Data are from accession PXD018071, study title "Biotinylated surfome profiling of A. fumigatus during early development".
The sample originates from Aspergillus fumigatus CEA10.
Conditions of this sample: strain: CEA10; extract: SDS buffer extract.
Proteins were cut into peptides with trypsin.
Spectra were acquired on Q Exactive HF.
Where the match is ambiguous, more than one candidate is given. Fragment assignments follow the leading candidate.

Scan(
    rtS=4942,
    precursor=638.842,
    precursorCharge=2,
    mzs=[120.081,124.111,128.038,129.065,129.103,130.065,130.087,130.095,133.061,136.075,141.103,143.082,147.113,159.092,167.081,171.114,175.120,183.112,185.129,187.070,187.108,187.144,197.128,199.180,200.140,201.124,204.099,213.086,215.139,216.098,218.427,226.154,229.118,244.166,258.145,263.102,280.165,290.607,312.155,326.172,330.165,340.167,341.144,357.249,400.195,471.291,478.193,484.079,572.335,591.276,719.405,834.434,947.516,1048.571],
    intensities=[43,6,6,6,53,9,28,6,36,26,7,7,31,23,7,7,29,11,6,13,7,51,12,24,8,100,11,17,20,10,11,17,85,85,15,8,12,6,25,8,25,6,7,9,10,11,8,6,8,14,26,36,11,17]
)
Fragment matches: 147.113 y1 | 244.166 y2 | 357.249 y3 | 471.291 y4 | 572.335 y5 | 719.405 y6 | 834.434 y7 | 947.516 y8 | 1048.571 y9 | 229.118 b2 | 330.165 b3 | 129.103 y1-H2O | 130.087 y1-NH3 | 226.154 y2-H2O | 312.155 b3-H2O | 201.124 a2 | 187.144 int(TL-CO) | 197.128 int(TL-H2O) | 215.139 int(TL) | 216.098 int(TN) | 263.102 int(DF) | 478.193 int(DFTN) | 120.081 immonium F
Sequence: VETLDFTNLPK
Conf.: very high
Mods: none
Share of listed intensity explained: 66%
Bonds covered: 9 of 10
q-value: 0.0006
Source protein: Enoyl reductase (ER) domain-containing protein (KXV57_009484, A0A229WBZ0)
Observed mass: 1275.669 Da